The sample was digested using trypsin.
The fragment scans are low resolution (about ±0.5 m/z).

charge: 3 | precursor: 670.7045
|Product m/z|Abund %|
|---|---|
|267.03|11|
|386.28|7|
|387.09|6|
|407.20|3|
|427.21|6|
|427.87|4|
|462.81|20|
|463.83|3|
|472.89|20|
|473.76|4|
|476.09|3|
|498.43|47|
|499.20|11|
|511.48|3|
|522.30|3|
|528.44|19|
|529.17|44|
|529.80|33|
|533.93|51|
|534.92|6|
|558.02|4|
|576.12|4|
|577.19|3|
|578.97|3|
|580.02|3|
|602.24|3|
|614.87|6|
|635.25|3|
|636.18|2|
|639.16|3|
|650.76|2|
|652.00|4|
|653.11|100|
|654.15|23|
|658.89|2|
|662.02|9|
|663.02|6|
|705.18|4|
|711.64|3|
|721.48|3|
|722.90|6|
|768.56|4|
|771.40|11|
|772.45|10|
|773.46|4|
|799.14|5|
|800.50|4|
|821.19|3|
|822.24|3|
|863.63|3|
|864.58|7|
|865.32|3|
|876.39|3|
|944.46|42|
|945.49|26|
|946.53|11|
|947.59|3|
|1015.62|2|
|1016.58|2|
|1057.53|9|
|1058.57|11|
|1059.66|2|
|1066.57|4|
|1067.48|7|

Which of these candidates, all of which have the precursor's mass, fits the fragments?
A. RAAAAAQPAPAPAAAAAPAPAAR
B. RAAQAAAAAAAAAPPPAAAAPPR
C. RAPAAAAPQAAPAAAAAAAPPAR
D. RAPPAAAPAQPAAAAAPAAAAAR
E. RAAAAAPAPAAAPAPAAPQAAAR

Answer B: RAAQAAAAAAAAAPPPAAAAPPR. Matching the b and y ions to the spectrum gives 4 for A, 16 for B, 3 for C, 1 for D and 3 for E.

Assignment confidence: 0.99
Peak labels: {"653.11": "y7", "533.93": "b13++", "498.43": "b12++ or b5", "944.46": "y10", "945.49": "y10 iso1", "654.15": "y7 iso1", "472.89": "y10++", "462.81": "b11++", "614.87": "y14++", "1066.57": "b13", "721.48": "y17++", "1015.62": "y11"}